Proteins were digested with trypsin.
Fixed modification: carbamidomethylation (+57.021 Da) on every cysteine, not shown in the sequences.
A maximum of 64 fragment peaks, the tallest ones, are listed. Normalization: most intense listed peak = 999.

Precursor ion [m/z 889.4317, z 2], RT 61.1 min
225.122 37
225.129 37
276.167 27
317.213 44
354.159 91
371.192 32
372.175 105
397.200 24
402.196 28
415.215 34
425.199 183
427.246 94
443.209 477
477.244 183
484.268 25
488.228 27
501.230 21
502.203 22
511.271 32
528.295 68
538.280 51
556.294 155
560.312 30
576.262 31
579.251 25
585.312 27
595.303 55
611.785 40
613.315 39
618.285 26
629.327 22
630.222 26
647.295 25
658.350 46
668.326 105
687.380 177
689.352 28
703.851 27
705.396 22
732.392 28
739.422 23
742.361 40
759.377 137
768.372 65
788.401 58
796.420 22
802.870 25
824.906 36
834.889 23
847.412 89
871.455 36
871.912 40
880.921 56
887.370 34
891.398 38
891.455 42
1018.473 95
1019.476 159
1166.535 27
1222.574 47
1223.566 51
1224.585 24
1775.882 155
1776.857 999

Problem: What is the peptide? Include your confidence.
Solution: Q(+0.98)LEALGFGNCPICVAK, confident, 99%

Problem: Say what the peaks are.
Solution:
317.213 y3
477.244 y4
687.380 y6
847.412 y7
1018.473 y9
1222.574 y11
611.785 y11++
668.326 y12++
703.851 y13++
768.372 y14++
824.906 y15++
372.175 b3
443.209 b4
556.294 b5
613.315 b6
501.230 y9-NH3++
225.122 b2-H2O
354.159 b3-H2O
425.199 b4-H2O
538.280 b5-H2O
595.303 b6-H2O
742.361 b7-H2O
415.215 a4
528.295 a5
880.921 precursor-NH3++
371.192 int EALG